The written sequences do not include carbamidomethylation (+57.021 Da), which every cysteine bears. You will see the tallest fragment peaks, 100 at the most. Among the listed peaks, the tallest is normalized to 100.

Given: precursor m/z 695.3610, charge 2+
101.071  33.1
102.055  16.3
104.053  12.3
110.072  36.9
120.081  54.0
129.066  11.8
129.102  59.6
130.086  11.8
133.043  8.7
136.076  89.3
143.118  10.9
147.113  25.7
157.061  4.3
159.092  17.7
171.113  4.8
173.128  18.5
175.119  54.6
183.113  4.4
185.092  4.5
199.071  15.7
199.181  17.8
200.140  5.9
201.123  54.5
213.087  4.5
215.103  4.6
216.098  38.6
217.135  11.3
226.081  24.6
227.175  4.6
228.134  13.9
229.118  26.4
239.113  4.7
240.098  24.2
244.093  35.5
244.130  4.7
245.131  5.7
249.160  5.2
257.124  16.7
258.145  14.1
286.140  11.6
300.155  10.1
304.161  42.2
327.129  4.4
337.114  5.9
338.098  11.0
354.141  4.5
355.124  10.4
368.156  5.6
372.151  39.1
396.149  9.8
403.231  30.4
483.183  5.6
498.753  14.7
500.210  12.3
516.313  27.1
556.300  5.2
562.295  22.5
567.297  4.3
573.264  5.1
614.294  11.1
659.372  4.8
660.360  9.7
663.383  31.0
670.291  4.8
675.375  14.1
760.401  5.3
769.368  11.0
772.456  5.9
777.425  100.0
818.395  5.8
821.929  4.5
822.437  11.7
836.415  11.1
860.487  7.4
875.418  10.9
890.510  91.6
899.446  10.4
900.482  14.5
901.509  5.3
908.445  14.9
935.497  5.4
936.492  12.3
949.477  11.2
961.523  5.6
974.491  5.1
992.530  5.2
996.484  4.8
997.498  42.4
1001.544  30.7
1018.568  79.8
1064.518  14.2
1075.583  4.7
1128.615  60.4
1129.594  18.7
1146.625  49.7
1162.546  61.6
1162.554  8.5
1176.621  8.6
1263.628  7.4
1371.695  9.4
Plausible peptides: {"NEQQLNFLVER": "99%"}
Modified residues: none
Chemical formula: C60H96N18O20
Error: +1.9 ppm
Explained intensity: 53%
Bonds covered: 9 of 10
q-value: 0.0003
Observed mass: 1388.707 Da
Residues the ladder does not order: N1-E2
Interpreted peaks:
ion	m/z
y(1)	175.119
y(2)	304.161
y(3)	403.231
y(4)	516.313
y(5)	663.383
y(6)	777.425
y(7)	890.510
y(8)	1018.568
y(9)	1146.625
b(2)	244.093
b(3)	372.151
b(4)	500.210
y(6)-17	760.401
y(8)-17	1001.544
y(9)-18	1128.615
y(9)-17	1129.594
b(2)-18	226.081
b(3)-18	354.141
b(3)-17	355.124
b(4)-17	483.183
a(2)	216.098
LN-28 internal	200.140
VE-28 internal	201.123
LN internal	228.134
VE internal	229.118
QQ internal	257.124
immonium Q	101.071
immonium E	102.055
immonium F	120.081

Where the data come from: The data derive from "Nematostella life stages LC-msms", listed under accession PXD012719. The sample was taken from Nematostella vectensis. Digested with trypsin. Data were collected on Q Exactive. These are deconvoluted peaks, so an ion of higher charge, the precursor included, can appear at its 1+ m/z.